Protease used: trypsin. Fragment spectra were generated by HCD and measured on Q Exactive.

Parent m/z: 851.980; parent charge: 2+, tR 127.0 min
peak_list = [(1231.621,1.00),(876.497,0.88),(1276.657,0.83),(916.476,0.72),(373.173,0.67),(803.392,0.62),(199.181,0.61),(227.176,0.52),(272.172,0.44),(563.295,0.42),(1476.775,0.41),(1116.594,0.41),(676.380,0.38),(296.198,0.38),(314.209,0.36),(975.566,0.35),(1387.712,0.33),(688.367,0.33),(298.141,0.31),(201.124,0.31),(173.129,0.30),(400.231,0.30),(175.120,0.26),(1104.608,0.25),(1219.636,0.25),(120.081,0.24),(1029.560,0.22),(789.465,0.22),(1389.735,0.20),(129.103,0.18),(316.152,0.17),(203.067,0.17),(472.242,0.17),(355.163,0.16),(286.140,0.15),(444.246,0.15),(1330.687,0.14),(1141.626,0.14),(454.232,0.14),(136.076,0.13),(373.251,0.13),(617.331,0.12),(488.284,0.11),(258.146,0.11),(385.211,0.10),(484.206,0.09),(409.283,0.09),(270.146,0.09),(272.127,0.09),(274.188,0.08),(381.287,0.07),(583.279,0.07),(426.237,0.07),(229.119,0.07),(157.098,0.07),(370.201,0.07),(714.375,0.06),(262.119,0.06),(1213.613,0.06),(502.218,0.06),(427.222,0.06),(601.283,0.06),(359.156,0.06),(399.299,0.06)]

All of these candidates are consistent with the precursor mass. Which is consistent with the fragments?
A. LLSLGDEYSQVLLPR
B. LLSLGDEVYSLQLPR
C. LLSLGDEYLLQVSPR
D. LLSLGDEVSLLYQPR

D
Matches (b and y ions) = 11 for A, 12 for B, 11 for C and 16 for D.

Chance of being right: 0.99
Interpreted peaks: y(7) at 876.497, y(11) at 1276.657, internal SLGD at 373.173, a(2) at 199.181, b(2) at 227.176, y(2) at 272.172, y(4) at 563.295, y(13) at 1476.775, y(5) at 676.380, b(3)-H2O at 296.198, b(3) at 314.209, y(8) at 975.566, internal EVS-H2O at 298.141, internal LS at 201.124, internal LS-CO at 173.129, y(3) at 400.231, y(1) at 175.120, y(9) at 1104.608, y(10) at 1219.636, y(6) at 789.465, y(12) at 1389.735, internal EVS at 316.152, internal LGD at 286.140, imm. Y at 136.076, y(8)²⁺ at 488.284, internal SLG at 258.146, b(4)-H2O at 409.283, internal EV at 229.119